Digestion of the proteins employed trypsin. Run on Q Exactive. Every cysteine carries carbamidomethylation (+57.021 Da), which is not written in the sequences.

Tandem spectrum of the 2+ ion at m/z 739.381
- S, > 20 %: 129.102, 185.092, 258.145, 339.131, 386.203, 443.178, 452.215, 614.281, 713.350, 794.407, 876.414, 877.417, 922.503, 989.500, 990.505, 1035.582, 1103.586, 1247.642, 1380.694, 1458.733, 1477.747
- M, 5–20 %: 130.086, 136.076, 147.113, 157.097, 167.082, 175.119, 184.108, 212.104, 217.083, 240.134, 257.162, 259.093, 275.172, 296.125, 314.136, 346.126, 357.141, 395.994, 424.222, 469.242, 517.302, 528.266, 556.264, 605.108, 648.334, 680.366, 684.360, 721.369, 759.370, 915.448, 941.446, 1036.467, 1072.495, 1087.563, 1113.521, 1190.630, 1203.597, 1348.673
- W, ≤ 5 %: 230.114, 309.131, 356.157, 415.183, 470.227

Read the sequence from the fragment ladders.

Taking the precursor at m/z 739.381 with its charge of 2+, we get a neutral mass of 1476.747 Da.

From a start of water plus a proton (19.018), the y ions read from the C-terminal end:
y1 147.113: +128.095 = K
y2 275.172: +128.059 = Q
y4 517.302: +242.130 = maybe E + L/I, or K + N; order not shown
y5 680.366: +163.064 = Y
y6 794.407: +114.041 = N
y7 922.503: +128.096 = K
y8 1035.582: +113.079 = L/I
y 1380.694: +345.112 = residues not identified by this step
Subtract the last y ion from the whole peptide (MH+): 97.06 = P

b ions: N-terminus first, starting mass one proton (1.007):
b2 185.092: +184.085 = maybe P + S; order not shown
b3 314.136: +129.044 = E
b4 443.178: +129.042 = E
b5 556.264: +113.086 = L/I
b6 684.360: +128.096 = K
b 1203.597: +519.237 = residues not identified by this step
MH+ - H2O - last b ion: 256.15 = maybe K + Q; order not shown

Across the two ladders, b 185.092 to the complement of y 1380.694: 87.02 = S

Together the steps give PSEELKNY[gap 242.130]QK, with each open stretch written as its mass. L = Leu or Ile.

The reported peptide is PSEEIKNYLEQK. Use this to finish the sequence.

Gap 242.130 -> LE (242.127)
The whole peptide comes to 1476.746 Da, against 1476.747 measured.

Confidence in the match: 99%
Interpreted peaks:
ion	m/z
y1-18	129.102
y1-17	130.086
imm Y	136.076
y1	147.113
a2	157.097
b2-18	167.082
b2	185.092
y2-18	257.162
y2-17	258.145
y2	275.172
b3-18	296.125
b3	314.136
internal SEE	346.126
y3-18	386.203
a4	415.183
b4	443.178
y4	517.302
a5	528.266
b5	556.264
y5	680.366
b6	684.360
y6	794.407
y7	922.503
y8	1035.582
b10	1203.597
y11	1380.694